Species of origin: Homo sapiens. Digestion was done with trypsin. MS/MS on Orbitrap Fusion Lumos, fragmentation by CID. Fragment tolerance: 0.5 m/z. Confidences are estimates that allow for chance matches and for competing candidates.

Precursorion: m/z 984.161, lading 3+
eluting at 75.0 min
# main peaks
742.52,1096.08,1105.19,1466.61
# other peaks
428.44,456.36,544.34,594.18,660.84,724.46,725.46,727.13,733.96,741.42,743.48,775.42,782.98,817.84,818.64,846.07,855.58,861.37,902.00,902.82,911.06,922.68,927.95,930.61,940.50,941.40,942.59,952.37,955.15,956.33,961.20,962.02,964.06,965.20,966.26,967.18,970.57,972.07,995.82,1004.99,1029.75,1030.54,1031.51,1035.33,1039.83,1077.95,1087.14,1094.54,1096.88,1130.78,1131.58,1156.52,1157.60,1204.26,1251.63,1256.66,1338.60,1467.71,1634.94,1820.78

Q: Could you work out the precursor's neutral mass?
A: Take the m/z, subtract 1.00728, multiply what remains by 3, and you get 2949.461 Da.

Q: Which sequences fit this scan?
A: {"[+229.1629]-NSTNEMESESQPASVTSSLPTPAK[+229.1629]": "99%"}

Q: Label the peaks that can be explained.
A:
mz,ion
544.34,y3+
742.52,y5+
855.58,y6+
942.59,y7+
1029.75,y8+
1130.78,y9+
775.42,b5+
1035.33,b7+
1251.63,b9+
1338.60,b10+
1466.61,b11+
817.84,b13++
911.06,b15++
1004.99,b17++
1105.19,b19++
724.46,y5-H2O+
725.46,y5-NH3+
902.00,b15-H2O++
952.37,b16-H2O++
1096.08,b19-H2O++
743.48,y5+ iso1
1131.58,y9+ iso1
1467.71,b11+ iso1

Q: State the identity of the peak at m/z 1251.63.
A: Assignment for m/z 1251.63: b9+, i.e. the first 9 residues (NSTNEMESE), charge 1+.

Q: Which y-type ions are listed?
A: y3, y5, y6, y7, y8 and y9.